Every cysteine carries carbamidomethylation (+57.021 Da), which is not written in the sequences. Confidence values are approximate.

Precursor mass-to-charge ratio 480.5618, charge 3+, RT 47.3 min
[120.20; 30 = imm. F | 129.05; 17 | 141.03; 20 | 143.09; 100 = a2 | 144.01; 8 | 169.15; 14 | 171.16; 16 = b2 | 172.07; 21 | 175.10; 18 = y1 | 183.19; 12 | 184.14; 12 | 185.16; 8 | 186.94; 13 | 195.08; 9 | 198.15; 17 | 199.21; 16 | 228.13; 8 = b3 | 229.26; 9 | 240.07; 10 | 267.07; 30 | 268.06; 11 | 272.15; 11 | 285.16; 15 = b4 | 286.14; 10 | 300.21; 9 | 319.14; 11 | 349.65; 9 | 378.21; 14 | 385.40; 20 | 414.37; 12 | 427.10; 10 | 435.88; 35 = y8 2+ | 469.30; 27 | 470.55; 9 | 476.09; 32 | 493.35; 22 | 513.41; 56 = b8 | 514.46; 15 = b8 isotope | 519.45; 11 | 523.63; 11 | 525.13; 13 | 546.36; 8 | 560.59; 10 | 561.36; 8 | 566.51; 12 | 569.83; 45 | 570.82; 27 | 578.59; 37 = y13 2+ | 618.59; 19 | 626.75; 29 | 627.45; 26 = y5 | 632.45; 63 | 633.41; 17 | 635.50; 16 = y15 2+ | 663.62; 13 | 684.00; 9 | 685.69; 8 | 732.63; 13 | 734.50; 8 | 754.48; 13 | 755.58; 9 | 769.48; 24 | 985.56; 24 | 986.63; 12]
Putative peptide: GLGGGGGGGVSGFM[+15.9949]TGR (confident)
Calculated monoisotopic mass: 1438.6623 Da | Precursor mass error: +0.9 ppm | Matched intensity: 31% | Taxon: Methylorubrum extorquens | Peptide ends: one end was not made by the enzyme | Order not fixed by the main ion series: G1-L2, V10-G12, F13-G16

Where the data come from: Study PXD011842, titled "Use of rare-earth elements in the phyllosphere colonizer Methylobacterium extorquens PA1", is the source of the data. organism=Methylorubrum extorquens PA1. Sample conditions: strain: PA1; material: bacterial cells. Digestion enzyme: trypsin. Instrument used: Orbitrap Fusion. Fragmentation used: HCD. Fragment masses are of low resolution, good to about 0.5 m/z.